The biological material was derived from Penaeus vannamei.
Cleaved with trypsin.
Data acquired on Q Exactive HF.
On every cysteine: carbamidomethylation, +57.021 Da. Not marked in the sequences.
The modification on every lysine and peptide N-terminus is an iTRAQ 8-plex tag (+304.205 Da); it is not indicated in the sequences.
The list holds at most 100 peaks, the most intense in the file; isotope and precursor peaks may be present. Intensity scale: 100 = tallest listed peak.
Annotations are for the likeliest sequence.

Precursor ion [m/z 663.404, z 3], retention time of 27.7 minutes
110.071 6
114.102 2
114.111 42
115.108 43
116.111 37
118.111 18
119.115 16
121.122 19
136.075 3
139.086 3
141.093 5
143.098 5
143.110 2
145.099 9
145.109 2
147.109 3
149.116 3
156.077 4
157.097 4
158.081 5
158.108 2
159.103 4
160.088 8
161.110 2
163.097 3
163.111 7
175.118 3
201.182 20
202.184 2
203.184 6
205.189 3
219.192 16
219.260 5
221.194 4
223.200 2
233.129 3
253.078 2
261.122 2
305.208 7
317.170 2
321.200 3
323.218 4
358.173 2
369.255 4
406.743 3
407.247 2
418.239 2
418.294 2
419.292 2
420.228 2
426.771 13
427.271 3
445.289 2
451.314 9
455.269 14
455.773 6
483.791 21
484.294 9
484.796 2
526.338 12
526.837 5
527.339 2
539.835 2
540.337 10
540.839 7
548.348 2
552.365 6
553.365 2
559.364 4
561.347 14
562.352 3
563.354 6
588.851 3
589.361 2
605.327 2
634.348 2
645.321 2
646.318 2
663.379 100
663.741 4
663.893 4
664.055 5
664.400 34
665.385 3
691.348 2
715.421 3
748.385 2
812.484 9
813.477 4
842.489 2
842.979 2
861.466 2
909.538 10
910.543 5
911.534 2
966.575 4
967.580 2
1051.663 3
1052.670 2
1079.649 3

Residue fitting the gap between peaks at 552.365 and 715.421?
The observed gap, 163.056, agrees with the residue mass of tyrosine (Y), 163.063.

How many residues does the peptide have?
The peptide has 9 residues.

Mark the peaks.
y1 451.314
y2 552.365
y3 715.421
y4 812.484
y4++ 406.743
y5 909.538
y5++ 455.269
b1++ 369.255
b2++ 426.771
b3 966.575
b3++ 483.791
b4 1079.649
b4++ 540.337
b5++ 588.851
a4 1051.663
internal-PPY 358.173
imm Y 136.075
tag ion 305.208
reporter ion 114.102
reporter ion 114.111
reporter ion 115.108
reporter ion 116.111
reporter ion 118.111
reporter ion 119.115
reporter ion 121.122
y4++ isotope 407.247
b2++ isotope 427.271
y5++ isotope 455.773
b3++ isotope 484.294
b3++ 2nd isotope 484.796
b4++ isotope 540.839
y2 isotope 553.365
y5 isotope 910.543
b3 isotope 967.580
a4 isotope 1052.670

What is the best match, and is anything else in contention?
KDNLPPYTK
Match probability: 0.99
Other possibilities: none